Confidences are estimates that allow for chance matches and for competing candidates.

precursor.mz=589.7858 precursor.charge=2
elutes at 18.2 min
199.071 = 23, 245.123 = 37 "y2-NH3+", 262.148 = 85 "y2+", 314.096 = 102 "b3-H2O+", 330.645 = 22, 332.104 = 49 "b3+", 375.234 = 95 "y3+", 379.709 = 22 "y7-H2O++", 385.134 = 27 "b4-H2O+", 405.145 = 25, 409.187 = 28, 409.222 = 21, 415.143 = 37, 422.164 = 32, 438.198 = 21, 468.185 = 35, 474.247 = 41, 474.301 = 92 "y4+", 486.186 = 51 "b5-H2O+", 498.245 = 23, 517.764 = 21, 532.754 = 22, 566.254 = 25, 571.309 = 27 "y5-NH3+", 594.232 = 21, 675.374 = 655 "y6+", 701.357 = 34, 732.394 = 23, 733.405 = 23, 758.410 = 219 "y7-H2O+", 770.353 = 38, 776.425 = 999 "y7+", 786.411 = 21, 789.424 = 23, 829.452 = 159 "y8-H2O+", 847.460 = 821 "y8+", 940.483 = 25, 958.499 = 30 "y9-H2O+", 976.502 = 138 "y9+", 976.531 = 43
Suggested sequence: DSEATSNVISR (99%)
Intensity explained: 85%
Cleavages seen: 7 of 10
Source protein: Vitellogenin (LOC115192166, A0A674F724)
Residues: 1147-1157

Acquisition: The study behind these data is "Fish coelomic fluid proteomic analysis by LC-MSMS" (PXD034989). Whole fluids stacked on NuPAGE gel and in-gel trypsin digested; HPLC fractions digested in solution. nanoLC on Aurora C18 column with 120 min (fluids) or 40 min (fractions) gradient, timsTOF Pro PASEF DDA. Peptides were produced with trypsin as the protease. Measured on timsTOF Pro.